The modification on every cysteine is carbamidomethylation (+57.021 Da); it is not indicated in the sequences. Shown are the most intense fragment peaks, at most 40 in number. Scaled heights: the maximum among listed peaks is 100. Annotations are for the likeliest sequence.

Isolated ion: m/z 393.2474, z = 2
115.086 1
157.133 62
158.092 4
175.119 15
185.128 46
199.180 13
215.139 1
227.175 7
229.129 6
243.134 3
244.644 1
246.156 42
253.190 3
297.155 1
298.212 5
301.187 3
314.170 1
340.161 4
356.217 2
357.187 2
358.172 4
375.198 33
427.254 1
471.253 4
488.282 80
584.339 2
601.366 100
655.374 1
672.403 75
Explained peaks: y1 at 175.119, y2 at 246.156, y3 at 375.198, y4 at 488.282, y4²⁺ at 244.644, y5 at 601.366, y5²⁺ at 301.187, y6 at 672.403, b2 at 185.128, b3 at 298.212, y1-NH3 at 158.092, y2-NH3 at 229.129, y3-H2O at 357.187, y3-NH3 at 358.172, y4-NH3 at 471.253, y5-NH3 at 584.339, y6-NH3 at 655.374, a2 at 157.133, int. IL-CO at 199.180, int. LE-CO at 215.139, int. IL at 227.175, int. LE at 243.134, int. LEA at 314.170, int. ILE at 356.217, int. AILE at 427.254
Putative peptide: LAILEAR
Assignment confidence: 0.99
Calculated monoisotopic mass: 784.4807 Da
Mass error: -0.6 ppm
Backbone bonds with an ion: 6 of 6
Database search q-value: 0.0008
Stretches of unproven order: none

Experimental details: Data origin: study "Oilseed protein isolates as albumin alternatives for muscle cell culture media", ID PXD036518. Sample details: organism: Glycine max; material: soybean protein isolate; extract: alkaline extraction, acid precipitation, soluble at pH 7.2, ultrafiltration 3 kDa. The proteins were cleaved with trypsin. Instrument and fragmentation method: Orbitrap Exploris 480, HCD.